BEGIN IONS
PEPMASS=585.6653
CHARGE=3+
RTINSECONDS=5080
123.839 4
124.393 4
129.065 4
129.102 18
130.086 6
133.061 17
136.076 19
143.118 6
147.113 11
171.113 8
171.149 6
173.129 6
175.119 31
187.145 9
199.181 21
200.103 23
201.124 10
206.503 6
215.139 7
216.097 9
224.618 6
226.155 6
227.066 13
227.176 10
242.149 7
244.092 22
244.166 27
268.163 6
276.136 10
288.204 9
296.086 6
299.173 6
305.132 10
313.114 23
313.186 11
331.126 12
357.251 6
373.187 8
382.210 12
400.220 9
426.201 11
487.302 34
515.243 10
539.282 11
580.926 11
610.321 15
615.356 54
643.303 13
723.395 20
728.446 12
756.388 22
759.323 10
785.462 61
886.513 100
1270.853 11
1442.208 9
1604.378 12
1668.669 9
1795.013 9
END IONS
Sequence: DQSLAQLITGLQAQIR
Reliability: 0.99
Modifications: none
Error: +3.1 ppm
Backbone bonds with an ion: 12 of 15
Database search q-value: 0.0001
Ions assigned: 175.119 y1, 288.204 y2, 487.302 y4, 615.356 y5, 728.446 y6, 785.462 y7, 886.513 y8, 244.092 b2, 331.126 b3, 515.243 b5, 643.303 b6, 756.388 b7, 227.066 b2-NH3, 313.114 b3-H2O, 426.201 b4-H2O, 216.097 a2, 143.118 internal-GL-CO, 171.113 internal-GL, 173.129 internal-SL-CO, 187.145 internal-IT-CO, 199.181 internal-LI-CO, 200.103 internal-AQ, 201.124 internal-SL, 215.139 internal-IT, 227.176 internal-LI, 242.149 internal-QL, 299.173 internal-GLQ, 313.186 internal-LAQ, 400.220 internal-QSLA

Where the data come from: The runs appear to be proteomic (1 µg total) injections of what may be sand samples, possibly extracted with acetic acid. They fall into two groups (e1 and e2) with three runs each. Enzyme used for proteolysis: trypsin. Fragmented using HCD.